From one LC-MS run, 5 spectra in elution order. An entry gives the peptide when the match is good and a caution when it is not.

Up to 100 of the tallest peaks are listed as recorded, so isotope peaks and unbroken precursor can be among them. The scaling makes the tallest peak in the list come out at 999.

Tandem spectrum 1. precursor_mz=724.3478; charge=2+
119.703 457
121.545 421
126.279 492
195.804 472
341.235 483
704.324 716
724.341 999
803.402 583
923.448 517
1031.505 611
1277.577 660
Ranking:
#1 AVDMDLVDSQQAR, strong
Assigned peaks: 724.341 -> p++; 704.324 -> y(6); 1277.577 -> y(11); 1031.505 -> y(9); 803.402 -> y(7)

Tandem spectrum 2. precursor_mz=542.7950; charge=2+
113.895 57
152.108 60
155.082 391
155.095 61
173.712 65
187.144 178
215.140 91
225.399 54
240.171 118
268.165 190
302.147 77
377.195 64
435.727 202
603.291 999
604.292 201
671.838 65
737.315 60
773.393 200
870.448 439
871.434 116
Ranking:
#1 LTPGIPEAMR, strong
Assigned peaks: 603.291 -> y(5); 870.448 -> y(8); 155.082 -> int PG; 435.727 -> y(8)++; 604.292 -> y(5) 13C; 773.393 -> y(7); 268.165 -> int PGI; 187.144 -> a(2); 215.140 -> b(2); 302.147 -> y(5)++; 377.195 -> y(3)

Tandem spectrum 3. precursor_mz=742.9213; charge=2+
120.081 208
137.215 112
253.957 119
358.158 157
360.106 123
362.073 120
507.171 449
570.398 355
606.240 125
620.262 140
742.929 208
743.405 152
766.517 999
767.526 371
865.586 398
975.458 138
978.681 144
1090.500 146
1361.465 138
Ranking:
#1 FDDEIVPVPVKVK, strong
Assigned peaks: 766.517 -> y(7); 507.171 -> b(4); 865.586 -> y(8); 767.526 -> y(7) 13C; 570.398 -> y(5); 120.081 -> imm. F; 358.158 -> int DEI; 978.681 -> y(9); 620.262 -> b(5); 360.106 -> int DDE

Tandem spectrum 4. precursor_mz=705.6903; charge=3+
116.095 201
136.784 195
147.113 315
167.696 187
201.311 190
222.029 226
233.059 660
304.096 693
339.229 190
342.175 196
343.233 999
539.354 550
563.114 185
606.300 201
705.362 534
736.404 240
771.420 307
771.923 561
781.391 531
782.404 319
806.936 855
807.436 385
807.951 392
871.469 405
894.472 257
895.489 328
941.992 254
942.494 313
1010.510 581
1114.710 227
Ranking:
#1 CEAAQAAGRFDDEIVPVPVK, strong
Assigned peaks: 343.233 -> y(3); 806.936 -> y(15)++; 304.096 -> b(3); 233.059 -> b(2); 771.923 -> y(14)++ 13C; 539.354 -> y(5); 807.436 -> y(15)++ 13C; 147.113 -> y(1); 771.420 -> y(14)++; 342.175 -> int AAQA

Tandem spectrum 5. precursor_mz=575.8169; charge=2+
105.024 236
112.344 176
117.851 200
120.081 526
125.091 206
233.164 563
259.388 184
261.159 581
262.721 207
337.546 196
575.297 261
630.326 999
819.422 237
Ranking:
#1 FLFIPANSNK, weak
Assigned peaks: 630.326 -> y(6); 261.159 -> b(2); 233.164 -> a(2); 120.081 -> imm. F

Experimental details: This sample is of Eubacterium maltosivorans origin. Recorded for this sample: material: cells; medium: basal medium with 2.5 g/L peptone and 2.5 g/L yeast extract; treatment: carnitine; dose: 20 mM; time: late exponential phase. The digest was prepared with trypsin. Run on Orbitrap Exploris 480, fragmented with HCD.